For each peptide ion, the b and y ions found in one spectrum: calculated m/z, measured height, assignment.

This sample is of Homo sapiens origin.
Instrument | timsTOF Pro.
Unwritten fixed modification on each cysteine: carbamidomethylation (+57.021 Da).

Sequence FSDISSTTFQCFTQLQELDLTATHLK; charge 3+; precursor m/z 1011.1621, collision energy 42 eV
[260.20] 935 y2, [350.13] 593 b3
[570.82] 1000 y10²⁺, [637.28] 685 b6
[670.39] 389 y6, [805.94] 694 y14²⁺
[839.38] 407 b8, [898.50] 639 y8
[959.49] 463 y16²⁺, [1011.58] 815 y9
[1114.51] 278 b10, [1198.10] 917 y20²⁺
[1268.68] 343 y11, [1285.13] 704 y22²⁺
[1341.68] 935 y23²⁺, [1650.71] 167 b14

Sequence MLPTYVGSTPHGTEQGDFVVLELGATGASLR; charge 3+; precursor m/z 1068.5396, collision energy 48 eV
[375.24] 613 y3, [604.34] 282 y6
[675.38] 241 y7, [705.36] 207 b6
[732.40] 1000 y8, [762.39] 195 b7
[845.48] 594 y9, [974.53] 158 y10
[1009.47] 188 b19²⁺, [1059.00] 244 b20²⁺
[1087.61] 286 y11, [1115.55] 297 b21²⁺
[1300.64] 218 b25²⁺, [1480.24] 387 y29²⁺

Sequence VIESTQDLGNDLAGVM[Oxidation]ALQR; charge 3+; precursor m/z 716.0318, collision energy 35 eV
[303.18] 264 y2, [342.20] 308 b3
[395.72] 421 y7²⁺, [431.23] 483 y8²⁺
[487.30] 37 y4, [530.28] 300 b5
[630.82] 539 y12²⁺, [634.33] 304 y5
[658.34] 293 b6, [687.36] 264 y13²⁺
[733.40] 381 y6, [773.37] 366 b7
[790.42] 1000 y7, [808.91] 553 y15²⁺
[861.46] 238 y8, [886.45] 227 b8
[943.47] 179 b9, [1057.52] 216 b10
[1089.57] 322 y10, [1172.54] 234 b11
[1203.61] 81 y11, [1413.69] 300 b14

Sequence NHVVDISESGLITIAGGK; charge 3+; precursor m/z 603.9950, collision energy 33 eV
[223.14] 521 y5²⁺, [252.11] 579 b2
[330.21] 678 y7²⁺, [332.19] 269 y4
[351.18] 386 b3, [383.20] 497 b7²⁺
[445.28] 562 y5, [546.32] 1000 y6
[565.27] 368 b5, [659.41] 614 y7
[678.36] 591 b6, [765.39] 579 b7
[772.49] 158 y8, [829.51] 684 y9
[894.43] 251 b8, [916.55] 263 y10
[1038.49] 345 b10, [1045.59] 292 y11
[1151.57] 257 b11

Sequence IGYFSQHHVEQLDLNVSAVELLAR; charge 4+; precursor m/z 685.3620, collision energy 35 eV
[334.18] 457 b3, [359.24] 416 y3
[472.32] 471 y4, [479.29] 765 y9²⁺
[599.79] 498 b10²⁺, [601.37] 792 y5
[663.81] 656 b11²⁺, [700.44] 516 y6
[720.36] 398 b12²⁺, [771.47] 312 y7
[777.87] 1000 b13²⁺, [833.39] 321 b7
[834.41] 366 b14²⁺, [858.50] 489 y8
[891.43] 593 b15²⁺, [940.97] 385 b16²⁺
[957.57] 493 y9, [970.45] 416 b8
[1069.52] 321 b9, [1326.62] 416 b11

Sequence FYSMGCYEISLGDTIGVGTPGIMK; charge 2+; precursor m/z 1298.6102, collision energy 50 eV
[545.31] 485 y5, [646.36] 948 y6
[703.38] 732 y7, [746.26] 516 b6
[802.45] 526 y8, [859.47] 691 y9
[972.55] 526 y10, [1038.37] 804 b8
[1073.60] 320 y11, [1151.45] 402 b9
[1238.49] 454 b10, [1245.65] 1000 y13
[1445.77] 485 y15, [1523.62] 907 b13

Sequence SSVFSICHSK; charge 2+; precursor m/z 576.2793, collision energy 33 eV
[234.14] 37 y2, [274.14] 50 b3
[371.20] 139 y3, [421.21] 47 b4
[508.24] 26 b5, [531.23] 368 y4
[621.32] 12 b6, [644.32] 187 y5
[731.35] 1000 y6, [781.35] 18 b7
[878.42] 966 y7, [918.41] 18 b8
[977.49] 140 y8, [1005.45] 9 b9
[1064.52] 22 y9

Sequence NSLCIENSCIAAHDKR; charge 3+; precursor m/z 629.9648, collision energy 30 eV
[303.21] 448 y2, [315.17] 263 b3
[418.24] 229 y3, [475.20] 263 b4
[485.75] 377 y8²⁺, [555.30] 495 y4
[586.29] 269 y10²⁺, [626.34] 427 y5
[650.81] 633 y11²⁺, [697.37] 364 y6
[707.35] 626 y12²⁺, [717.32] 111 b6
[787.36] 1000 y13²⁺, [810.46] 515 y7
[843.91] 135 y14²⁺, [887.42] 37 y15²⁺
[970.49] 256 y8, [1057.52] 195 y9
[1171.56] 333 y10, [1300.61] 519 y11

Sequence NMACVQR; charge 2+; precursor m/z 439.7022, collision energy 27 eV
[246.09] 76 b2, [303.18] 62 y2
[317.13] 22 b3, [402.25] 155 y3
[477.16] 20 b4, [562.28] 345 y4
[576.23] 17 b5, [633.31] 1000 y5
[704.29] 5 b6, [764.35] 116 y6

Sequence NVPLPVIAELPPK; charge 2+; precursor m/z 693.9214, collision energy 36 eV
[341.22] 496 y3, [454.30] 583 y4
[583.34] 583 y5, [654.38] 417 y6
[767.47] 771 y7, [866.53] 764 y8
[963.59] 1000 y9, [1076.67] 496 y10
[1173.72] 386 y11